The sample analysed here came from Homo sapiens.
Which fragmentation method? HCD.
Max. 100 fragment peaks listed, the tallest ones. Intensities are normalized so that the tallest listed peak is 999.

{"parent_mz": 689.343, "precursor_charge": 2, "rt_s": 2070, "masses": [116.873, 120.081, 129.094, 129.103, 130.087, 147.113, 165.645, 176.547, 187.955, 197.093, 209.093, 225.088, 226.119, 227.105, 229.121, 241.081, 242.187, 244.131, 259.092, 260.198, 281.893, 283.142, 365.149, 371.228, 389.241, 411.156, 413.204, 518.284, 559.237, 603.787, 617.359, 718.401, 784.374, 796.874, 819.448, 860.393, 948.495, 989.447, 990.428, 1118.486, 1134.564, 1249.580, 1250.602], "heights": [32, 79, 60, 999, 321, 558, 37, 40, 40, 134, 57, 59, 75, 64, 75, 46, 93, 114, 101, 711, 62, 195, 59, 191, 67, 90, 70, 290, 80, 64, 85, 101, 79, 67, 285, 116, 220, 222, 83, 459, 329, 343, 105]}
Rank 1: KDGEETTVEEIK, confident
Modifications: none
Explained intensity: 82%
Backbone bonds with an ion: 10 of 11
Protein's organism: Homo sapiens
Precursor neutral mass: 1376.671 Da
Labelled peaks: 129.103 = y1-H2O, 130.087 = y1-NH3, 147.113 = y1, 226.119 = b2-H2O, 227.105 = b2-NH3, 229.121 = int. VE, 241.081 = int. EE-H2O, 242.187 = y2-H2O, 244.131 = b2, 259.092 = int. EE, 260.198 = y2, 283.142 = b3-H2O, 371.228 = y3-H2O, 389.241 = y3, 518.284 = y4, 559.237 = b5, 617.359 = y5, 718.401 = y6, 819.448 = y7, 948.495 = y8, 989.447 = b9, 1118.486 = b10, 1134.564 = y10, 1249.580 = y11